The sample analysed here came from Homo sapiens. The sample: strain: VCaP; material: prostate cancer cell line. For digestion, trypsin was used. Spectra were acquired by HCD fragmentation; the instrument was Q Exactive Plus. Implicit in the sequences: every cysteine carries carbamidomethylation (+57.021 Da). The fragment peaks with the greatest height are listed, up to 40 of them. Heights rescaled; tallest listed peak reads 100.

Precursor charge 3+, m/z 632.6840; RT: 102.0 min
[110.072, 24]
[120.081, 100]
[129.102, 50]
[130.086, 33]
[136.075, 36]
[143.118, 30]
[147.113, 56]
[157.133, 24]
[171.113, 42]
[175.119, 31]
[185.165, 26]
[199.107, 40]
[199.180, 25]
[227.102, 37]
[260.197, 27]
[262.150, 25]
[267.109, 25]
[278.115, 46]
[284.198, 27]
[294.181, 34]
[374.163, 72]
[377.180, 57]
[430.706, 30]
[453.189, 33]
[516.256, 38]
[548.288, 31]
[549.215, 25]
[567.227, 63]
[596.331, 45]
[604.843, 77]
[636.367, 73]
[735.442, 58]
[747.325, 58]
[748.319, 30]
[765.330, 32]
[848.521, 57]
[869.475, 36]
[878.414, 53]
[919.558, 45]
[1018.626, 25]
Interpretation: EHWNPTIVALVYNVLK
Estimated confidence: very high
Other possibilities: n/a
Modified residues: none
Molecular formula: C90H138N22O23
Precursor mass error: -0.2 ppm
Share of listed intensity explained: 69%
Backbone bonds with an ion: 11 of 15
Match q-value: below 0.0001
Source protein: Serine/threonine-protein phosphatase 2A 56 kDa regulatory subunit alpha isoform (PPP2R5A, Q15172)
Order not shown by the fragments: E1-H2, P5-T6, Y12-V14
Matched peaks:
[110.072, 24] (imm(H))
[120.081, 100] (n/a)
[129.102, 50] (y1-H2O)
[130.086, 33] (y1-NH3)
[136.075, 36] (imm(Y))
[143.118, 30] (internal-VA-CO)
[147.113, 56] (y1)
[157.133, 24] (n/a)
[171.113, 42] (internal-VA)
[175.119, 31] (n/a)
[185.165, 26] (n/a)
[199.107, 40] (internal-PT)
[199.180, 25] (n/a)
[227.102, 37] (n/a)
[260.197, 27] (y2)
[262.150, 25] (n/a)
[267.109, 25] (b2)
[278.115, 46] (internal-YN)
[284.198, 27] (internal-IVA)
[294.181, 34] (n/a)
[374.163, 72] (b6-H2O++)
[377.180, 57] (internal-VYN)
[430.706, 30] (b7-H2O++)
[453.189, 33] (b3)
[516.256, 38] (b9-NH3++)
[548.288, 31] (n/a)
[549.215, 25] (b4-H2O)
[567.227, 63] (b4)
[596.331, 45] (n/a)
[604.843, 77] (n/a)
[636.367, 73] (y5)
[735.442, 58] (y6)
[747.325, 58] (b6-H2O)
[748.319, 30] (n/a)
[765.330, 32] (b6)
[848.521, 57] (y7)
[869.475, 36] (n/a)
[878.414, 53] (b7)
[919.558, 45] (y8)
[1018.626, 25] (y9)